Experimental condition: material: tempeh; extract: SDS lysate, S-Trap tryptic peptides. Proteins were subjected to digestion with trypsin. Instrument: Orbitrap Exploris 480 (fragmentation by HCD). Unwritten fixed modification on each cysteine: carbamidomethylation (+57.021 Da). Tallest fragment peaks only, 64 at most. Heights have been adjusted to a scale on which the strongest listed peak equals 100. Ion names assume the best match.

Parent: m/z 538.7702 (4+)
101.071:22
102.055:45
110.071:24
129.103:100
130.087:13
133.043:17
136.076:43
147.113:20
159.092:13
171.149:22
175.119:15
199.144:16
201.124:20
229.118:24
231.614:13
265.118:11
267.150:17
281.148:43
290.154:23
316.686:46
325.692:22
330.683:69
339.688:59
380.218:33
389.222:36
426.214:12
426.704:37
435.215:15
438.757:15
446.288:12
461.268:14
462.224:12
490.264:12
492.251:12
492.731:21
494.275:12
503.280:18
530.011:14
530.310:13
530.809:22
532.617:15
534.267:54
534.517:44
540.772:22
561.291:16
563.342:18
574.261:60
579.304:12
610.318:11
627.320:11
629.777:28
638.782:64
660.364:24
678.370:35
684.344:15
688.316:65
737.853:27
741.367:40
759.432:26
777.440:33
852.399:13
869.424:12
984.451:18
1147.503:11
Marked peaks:
147.113 → y1 +K
490.264 → y4 +QNT
627.320 → y5 +H
684.344 → y6 +G
741.367 → y7 +G
869.424 → y8 +Q
435.215 → y8++
984.451 → y9 +D
492.731 → y9++
574.261 → y10++ +Y
638.782 → y11++ +E
688.316 → y12++ +V
737.853 → y13++ +V
610.318 → y16+++ +RVV
492.251 → y17++++ +H
579.304 → b5
290.154 → b5++
678.370 → b6 +V
339.688 → b6++
777.440 → b7 +V
389.222 → b7++
438.757 → b8++ +V
503.280 → b9++ +E
129.103 → y1-H2O
130.087 → y1-NH3
852.399 → y8-NH3
426.214 → y8-H2O++
426.704 → y8-NH3++
629.777 → y11-H2O++
462.224 → b4-H2O
231.614 → b4-H2O++
561.291 → b5-H2O
281.148 → b5-H2O++
660.364 → b6-H2O
330.683 → b6-H2O++
759.432 → b7-H2O
380.218 → b7-H2O++
494.275 → b9-H2O++
102.055 → a1
534.267 → precursor-H2O++++
534.517 → precursor-NH3++++
171.149 → internal-VV-CO
199.144 → internal-VV
201.124 → internal-VE-CO
229.118 → internal-VE
101.071 → imm(Q)
110.071 → imm(H)
136.076 → imm(Y)
Candidates, best first:
- EGHRVVVVEYDQGGHQNTK, near certain, 99%
Formula: C91H142N30O31 | Calculated monoisotopic mass: 2151.0457 Da | Error: +2.8 ppm | Intensity explained: 83% | Cleavages seen: 14 of 18